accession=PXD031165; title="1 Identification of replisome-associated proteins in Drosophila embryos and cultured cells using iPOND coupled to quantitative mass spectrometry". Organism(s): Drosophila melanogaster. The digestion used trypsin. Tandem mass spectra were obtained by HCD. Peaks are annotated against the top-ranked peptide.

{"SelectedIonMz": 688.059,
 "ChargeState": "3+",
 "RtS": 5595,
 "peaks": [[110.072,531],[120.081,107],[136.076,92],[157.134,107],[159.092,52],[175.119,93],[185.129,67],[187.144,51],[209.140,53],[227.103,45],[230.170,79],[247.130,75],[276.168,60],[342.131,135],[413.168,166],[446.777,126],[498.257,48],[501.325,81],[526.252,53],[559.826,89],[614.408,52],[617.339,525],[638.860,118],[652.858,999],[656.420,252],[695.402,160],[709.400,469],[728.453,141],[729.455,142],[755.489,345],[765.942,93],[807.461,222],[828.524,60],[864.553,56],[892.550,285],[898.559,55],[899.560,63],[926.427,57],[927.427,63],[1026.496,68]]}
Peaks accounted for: 110.072 Imm-H, 157.134 int AL-CO, 185.129 int AL, 227.103 int PE, 230.170 intact tag, 247.130 y2, 342.131 int PED, 413.168 int PEDA, 446.777 b6^2, 526.252 int PEDAL, 559.826 b8^2, 617.339 b9^2, 652.858 b10^2, 656.420 b4, 709.400 b11^2, 755.489 b5, 765.942 b12^2, 807.461 b13-H2O^2, 864.553 a6, 892.550 b6
Sequence: (tmt)-ALLEVHPEDALLTIALD (near certain)
Elemental formula: C91[13C]4H157N20[15N]O29
Calculated mass: 2061.1561 Da
Explained intensity: 74%
Bond coverage: 9 of 16
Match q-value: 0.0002
From protein: NAD kinase 2, mitochondrial (Nadk2, A0A0B4KEG0)
Position in protein: 397-413
Measured neutral mass: 2061.155 Da